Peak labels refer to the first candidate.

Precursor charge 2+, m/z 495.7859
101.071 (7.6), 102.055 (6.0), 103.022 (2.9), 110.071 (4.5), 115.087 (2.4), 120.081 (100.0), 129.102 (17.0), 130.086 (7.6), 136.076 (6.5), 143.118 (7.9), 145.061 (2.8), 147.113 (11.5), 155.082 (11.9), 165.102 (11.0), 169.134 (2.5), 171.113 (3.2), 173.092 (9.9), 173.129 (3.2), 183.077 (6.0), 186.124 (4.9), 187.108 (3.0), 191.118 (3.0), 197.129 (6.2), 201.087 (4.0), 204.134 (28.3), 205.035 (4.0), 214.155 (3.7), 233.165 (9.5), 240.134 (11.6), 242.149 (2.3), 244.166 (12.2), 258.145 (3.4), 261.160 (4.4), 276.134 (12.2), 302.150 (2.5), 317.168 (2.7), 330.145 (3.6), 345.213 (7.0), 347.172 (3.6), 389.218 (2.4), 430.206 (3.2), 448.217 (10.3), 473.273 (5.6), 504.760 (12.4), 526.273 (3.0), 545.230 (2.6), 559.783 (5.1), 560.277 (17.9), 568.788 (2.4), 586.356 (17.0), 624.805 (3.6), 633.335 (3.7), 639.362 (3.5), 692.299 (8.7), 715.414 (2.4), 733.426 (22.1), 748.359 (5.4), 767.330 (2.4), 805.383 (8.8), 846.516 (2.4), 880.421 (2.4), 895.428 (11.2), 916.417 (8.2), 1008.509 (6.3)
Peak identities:
  147.113 y1
  244.166 y2
  345.213 y3
  473.273 y4
  586.356 y5
  733.426 y6
  846.516 y7
  145.061 b2
  258.145 b3
  129.102 y1-H2O
  130.086 y1-NH3
  715.414 y6-H2O
  240.134 b3-H2O
  389.218 int FLQ
  101.071 imm(Q)
  120.081 imm(F)
Suggested sequence: GSLFLQTPK
Conf.: 99%
Calculated monoisotopic mass: 989.5546 Da | Precursor mass error: +2.7 ppm | Backbone bonds with an ion: 7 of 8 | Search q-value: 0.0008 | Peptide ends: one end was not made by the enzyme | Order not fixed by the main ion series: G1-S2

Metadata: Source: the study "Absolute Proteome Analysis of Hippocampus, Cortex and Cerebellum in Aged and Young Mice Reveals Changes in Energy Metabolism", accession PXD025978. The sample derives from Mus musculus. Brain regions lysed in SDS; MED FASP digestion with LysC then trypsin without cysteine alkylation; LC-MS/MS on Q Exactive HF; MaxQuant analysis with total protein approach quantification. Enzyme: trypsin. Run on Q Exactive HF, fragmented with HCD.